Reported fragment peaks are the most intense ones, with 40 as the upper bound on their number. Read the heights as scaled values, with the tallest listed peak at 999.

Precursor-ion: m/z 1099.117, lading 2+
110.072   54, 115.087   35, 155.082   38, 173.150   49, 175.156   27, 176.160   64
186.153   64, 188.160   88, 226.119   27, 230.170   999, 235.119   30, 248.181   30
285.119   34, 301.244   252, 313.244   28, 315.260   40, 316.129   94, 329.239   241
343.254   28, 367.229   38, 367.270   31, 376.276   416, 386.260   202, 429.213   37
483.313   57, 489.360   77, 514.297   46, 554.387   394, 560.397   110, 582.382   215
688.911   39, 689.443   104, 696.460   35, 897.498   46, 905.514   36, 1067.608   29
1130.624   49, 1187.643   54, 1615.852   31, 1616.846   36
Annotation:
y1 +K[TMT6plex]: 376.276
y2 +I: 489.360
y3 +A: 560.397
y4 +E: 689.443
y6 +TD: 905.514
y8 +PQ: 1130.624
y9 +G: 1187.643
y12 +PW[Dioxidation]L: 1615.852
b1 +[TMT6plex]-V: 329.239
b2 +G: 386.260
b3 +P: 483.313
b4 +V: 582.382
b6 +PW[Dioxidation]: 897.498
b8 +LG: 1067.608
a1: 301.244
a4: 554.387
int. GP: 155.082
int. PQ: 226.119
int. PW[Dioxidation]: 316.129
int. PW[Dioxidation]L: 429.213
whole tag: 230.170
y12 13C: 1616.846
Possible sequences:
  [TMT6plex]-VGPVPW[Dioxidation]LGPQTDEAIK[TMT6plex] - 0.90
Chemical formula: C95[13C]8H163N21[15N]2O29
Explained intensity: 82%
Backbone bonds with an ion: 12 of 15
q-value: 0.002

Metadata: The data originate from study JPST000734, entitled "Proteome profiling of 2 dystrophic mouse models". In terms of species, the sample is from Mus musculus. Conditions of this sample: strain: C57BL/6 background; material: tibialis anterior muscle; health: mixed: healthy and Duchenne muscular dystrophy models; time: 80 weeks of age; multiplexed genotypes: wild type, mdx, mdx52 (3 mice each); fraction: IEF fraction 47. Proteolysis: trypsin. The mass spectrometer used was Q Exactive, with HCD as the fragmentation method.